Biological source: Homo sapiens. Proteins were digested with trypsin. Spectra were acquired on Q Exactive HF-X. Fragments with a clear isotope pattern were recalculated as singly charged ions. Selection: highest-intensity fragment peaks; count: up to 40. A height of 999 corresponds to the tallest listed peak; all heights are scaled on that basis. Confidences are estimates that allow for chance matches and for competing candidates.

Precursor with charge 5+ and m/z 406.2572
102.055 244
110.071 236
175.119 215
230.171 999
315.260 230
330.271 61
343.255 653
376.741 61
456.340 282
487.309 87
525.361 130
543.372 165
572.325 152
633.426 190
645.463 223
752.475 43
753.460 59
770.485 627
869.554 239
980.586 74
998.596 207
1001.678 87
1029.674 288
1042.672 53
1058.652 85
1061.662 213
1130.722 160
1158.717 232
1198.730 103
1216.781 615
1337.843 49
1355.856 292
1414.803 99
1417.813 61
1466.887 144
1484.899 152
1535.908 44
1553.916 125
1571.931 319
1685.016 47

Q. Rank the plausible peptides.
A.
  (tmt)-LLSEK(tmt)EVHTK(tmt)R (99%)

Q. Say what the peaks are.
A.
ion	m/z
intact tag	230.171
b1	343.255
y4	770.485
y9	1571.931
y7	1355.856
b5	1029.674
b2	456.340
immonium E	102.055
y5	869.554
immonium H	110.071
b6	1158.717
a1	315.260
y1	175.119
y6	998.596
y3	633.426
b3	543.372
a6	1130.722
y8	1484.899
y8-H2O	1466.887
b3-H2O	525.361
y9-H2O	1553.916
EK(tmt) internal	487.309
a5	1001.678
y6-H2O	980.586
y4-H2O(2+)	376.741
y4-NH3	753.460
y7-H2O	1337.843
y10	1685.016
y4-H2O	752.475

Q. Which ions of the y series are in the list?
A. y1, y3, y4, y5, y6, y7, y8, y9 and y10.

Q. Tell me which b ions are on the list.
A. b1, b2, b3, b5 and b6.

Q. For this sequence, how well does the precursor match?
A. m/z (calc) = 406.2574; error = -0.6 ppm.